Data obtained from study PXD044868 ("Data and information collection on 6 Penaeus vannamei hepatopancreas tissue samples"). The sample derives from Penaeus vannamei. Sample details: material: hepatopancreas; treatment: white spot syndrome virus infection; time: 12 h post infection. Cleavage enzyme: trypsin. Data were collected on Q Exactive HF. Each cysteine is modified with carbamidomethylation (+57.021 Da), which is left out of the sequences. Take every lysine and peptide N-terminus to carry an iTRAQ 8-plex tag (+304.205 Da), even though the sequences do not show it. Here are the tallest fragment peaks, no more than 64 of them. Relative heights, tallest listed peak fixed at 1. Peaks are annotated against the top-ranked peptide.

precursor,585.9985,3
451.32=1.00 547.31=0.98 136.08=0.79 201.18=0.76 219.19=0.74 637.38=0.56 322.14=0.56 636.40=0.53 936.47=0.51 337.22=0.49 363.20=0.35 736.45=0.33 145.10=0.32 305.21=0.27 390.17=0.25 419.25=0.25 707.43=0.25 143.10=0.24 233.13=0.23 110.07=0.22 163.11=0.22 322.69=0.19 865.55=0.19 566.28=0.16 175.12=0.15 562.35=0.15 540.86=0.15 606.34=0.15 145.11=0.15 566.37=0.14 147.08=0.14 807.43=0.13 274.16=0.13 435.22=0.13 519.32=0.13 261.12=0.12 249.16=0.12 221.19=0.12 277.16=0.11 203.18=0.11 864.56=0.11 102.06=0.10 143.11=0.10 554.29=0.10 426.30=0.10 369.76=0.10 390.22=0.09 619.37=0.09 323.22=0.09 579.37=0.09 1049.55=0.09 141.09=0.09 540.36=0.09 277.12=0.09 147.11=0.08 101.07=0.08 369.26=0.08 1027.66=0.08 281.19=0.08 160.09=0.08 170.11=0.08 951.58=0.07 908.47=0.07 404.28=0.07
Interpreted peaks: {"y1": 451.32, "y2": 579.37, "y3": 636.40, "y4": 707.43, "b1": 419.25, "b2": 547.31, "b4": 807.43, "b5": 936.47, "b6": 1049.55, "y2-NH3": 562.35, "y3-NH3": 619.37, "a2": 519.32, "a5": 908.47, "PYE internal": 390.17, "immonium Q": 101.07, "immonium E": 102.06, "immonium Y": 136.08, "cleaved tag": 305.21}
Proposed peptide: NQPYELAGQK
Posterior probability: 0.99
PTMs: only the fixed ones; Molecular formula: C64[13C]14H126N20[15N]2O23; Error: -2.3 ppm; Explained intensity: 40%; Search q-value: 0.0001; Protein: Putative hemocytin (C7M84_019118, A0A3R7P7D5); Cleavage: one end was not made by the enzyme; Residues the ladder does not order: P3-Y4